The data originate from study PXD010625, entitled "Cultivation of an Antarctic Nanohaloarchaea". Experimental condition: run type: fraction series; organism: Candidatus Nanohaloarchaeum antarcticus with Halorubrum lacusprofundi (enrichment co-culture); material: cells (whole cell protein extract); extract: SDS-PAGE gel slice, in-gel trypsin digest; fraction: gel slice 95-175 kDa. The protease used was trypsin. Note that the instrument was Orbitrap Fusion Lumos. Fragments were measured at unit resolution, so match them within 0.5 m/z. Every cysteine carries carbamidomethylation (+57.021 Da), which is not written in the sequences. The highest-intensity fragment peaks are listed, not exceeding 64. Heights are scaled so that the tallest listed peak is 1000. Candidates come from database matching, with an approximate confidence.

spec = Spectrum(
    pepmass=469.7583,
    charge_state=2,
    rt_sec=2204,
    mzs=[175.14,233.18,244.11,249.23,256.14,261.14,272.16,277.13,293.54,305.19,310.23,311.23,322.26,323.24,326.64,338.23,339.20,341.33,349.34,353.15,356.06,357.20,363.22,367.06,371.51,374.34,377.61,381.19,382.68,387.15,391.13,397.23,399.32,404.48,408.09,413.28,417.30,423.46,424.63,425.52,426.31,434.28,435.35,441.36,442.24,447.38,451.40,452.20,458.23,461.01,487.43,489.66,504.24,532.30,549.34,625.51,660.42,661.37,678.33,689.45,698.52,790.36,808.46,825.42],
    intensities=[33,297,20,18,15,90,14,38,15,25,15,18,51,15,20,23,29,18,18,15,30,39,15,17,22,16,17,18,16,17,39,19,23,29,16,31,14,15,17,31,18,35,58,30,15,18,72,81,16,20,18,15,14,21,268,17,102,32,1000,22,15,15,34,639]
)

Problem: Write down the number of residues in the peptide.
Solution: It contains 7 residues.

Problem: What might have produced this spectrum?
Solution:
1. LFENLFR [0.99]

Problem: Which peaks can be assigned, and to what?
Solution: 175.14 y1 | 233.18 a2 | 261.14 b2 | 305.19 y2-NH3 | 322.26 y2 | 413.28 y6 2+ | 435.35 y3 | 532.30 y4-NH3 | 549.34 y4 | 660.42 y5-H2O | 678.33 y5 | 808.46 y6-NH3 | 825.42 y6